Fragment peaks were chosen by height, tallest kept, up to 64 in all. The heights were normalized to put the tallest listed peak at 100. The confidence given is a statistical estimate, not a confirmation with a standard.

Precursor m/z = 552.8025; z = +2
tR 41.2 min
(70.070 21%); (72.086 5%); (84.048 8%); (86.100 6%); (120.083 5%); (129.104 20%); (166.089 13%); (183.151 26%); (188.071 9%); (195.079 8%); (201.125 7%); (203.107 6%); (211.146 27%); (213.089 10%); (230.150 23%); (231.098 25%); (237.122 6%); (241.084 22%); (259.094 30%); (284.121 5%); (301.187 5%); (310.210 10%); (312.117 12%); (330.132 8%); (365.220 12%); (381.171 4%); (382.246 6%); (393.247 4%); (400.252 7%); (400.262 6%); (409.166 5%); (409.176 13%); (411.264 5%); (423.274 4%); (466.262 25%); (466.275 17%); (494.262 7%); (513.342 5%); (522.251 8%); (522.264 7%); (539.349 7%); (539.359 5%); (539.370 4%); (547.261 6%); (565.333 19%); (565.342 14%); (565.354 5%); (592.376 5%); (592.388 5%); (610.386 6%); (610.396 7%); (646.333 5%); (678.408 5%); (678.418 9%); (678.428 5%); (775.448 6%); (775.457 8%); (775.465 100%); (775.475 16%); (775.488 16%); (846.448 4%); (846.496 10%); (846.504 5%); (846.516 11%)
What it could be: {"EEAPLVTKAF": "99%"}
Molecular formula: C51H81N11O16
Precursor mass error: +3.8 ppm
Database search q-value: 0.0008
Residues the ladder does not order: none
Labelled peaks:
| m/z | ion |
|---|---|
| 259.094 | b_2 |
| 231.098 | a_2 |
| 466.262 | y_4 |
| 241.084 | b_2-H2O |
| 565.333 | y_5 |
| 775.475 | y_7 |
| 166.089 | y_1 |
| 409.176 | b_4-H2O |
| 365.220 | y_3 |
| 312.117 | b_3-H2O |
| 678.418 | y_6 |
| 330.132 | b_3 |
| 522.251 | b_5-H2O |
| 610.396 | PLVTKA internal |
| 237.122 | y_2 |
| 120.083 | imm. F |
| 539.359 | PLVTK internal |
| 846.504 | y_8 |
| 411.264 | PLVT internal |
| 301.187 | TKA internal |

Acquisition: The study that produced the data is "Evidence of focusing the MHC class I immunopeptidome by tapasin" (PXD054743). The origin of the sample is Homo sapiens. Conditions of this sample: strain: LCL 721.220; material: B-lymphoblast cell line; genotype: HLA-B*44:02 with tapasin; extract: MHC class I immunoaffinity purified peptides, acid eluted; fraction: 8. Note that the peptides were measured with no protease digestion. Tandem mass spectra were obtained on TripleTOF 5600.